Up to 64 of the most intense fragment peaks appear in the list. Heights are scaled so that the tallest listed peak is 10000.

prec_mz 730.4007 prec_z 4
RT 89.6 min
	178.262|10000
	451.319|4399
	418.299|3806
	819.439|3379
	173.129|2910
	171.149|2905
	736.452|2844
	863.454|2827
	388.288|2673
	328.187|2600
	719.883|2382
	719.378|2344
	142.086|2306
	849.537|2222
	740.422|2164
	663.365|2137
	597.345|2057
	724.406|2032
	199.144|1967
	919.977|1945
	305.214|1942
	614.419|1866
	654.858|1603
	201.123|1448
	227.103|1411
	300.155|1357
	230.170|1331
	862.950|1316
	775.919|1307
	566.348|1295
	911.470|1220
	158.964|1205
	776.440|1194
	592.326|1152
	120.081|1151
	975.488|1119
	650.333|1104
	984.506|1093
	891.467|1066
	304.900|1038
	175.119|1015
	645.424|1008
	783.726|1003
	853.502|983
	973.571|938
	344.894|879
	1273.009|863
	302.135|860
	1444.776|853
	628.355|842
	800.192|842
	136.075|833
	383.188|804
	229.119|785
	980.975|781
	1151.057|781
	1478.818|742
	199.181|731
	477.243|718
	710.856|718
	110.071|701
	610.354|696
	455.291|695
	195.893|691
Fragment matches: 171.149 is a2, 175.119 is y1, 199.144 is b2, 300.155 is int. LAD, 305.214 is intact tag, 328.187 is b3, 597.345 is y7^2+, 654.858 is y8^2+, 710.856 is y9-NH3^2+, 719.378 is y9^2+, 719.883 is y9^2+ M+1, 740.422 is b7, 775.919 is y10^2+, 819.439 is y11^2+, 853.502 is b8, 862.950 is y12^2+, 911.470 is y13-NH3^2+, 919.977 is y13^2+, 975.488 is y14-NH3^2+
Candidate: VVELLADIVQNSSLEDSQIEK(+304.21)ER (confidence 99%)
Mods: a TMTpro tag on K21; Elemental formula: C119[13C]7H213N31[15N]2O45; Monoisotopic mass: 2917.5569 Da; Mass error: +5.8 ppm; Explained intensity: 32%; Bonds covered: 12 of 22; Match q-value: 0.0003; Observed mass: 2917.574 Da; Order not shown by the fragments: L4-D7, V9-Q10, S17-E22

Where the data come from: Origin (species): Mus musculus. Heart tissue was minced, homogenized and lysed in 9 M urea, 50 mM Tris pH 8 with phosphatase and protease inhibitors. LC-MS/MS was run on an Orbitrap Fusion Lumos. Recorded for this sample: material: heart. Protein digestion was performed with trypsin. The instrument was Orbitrap Fusion Lumos, and the fragmentation method was HCD.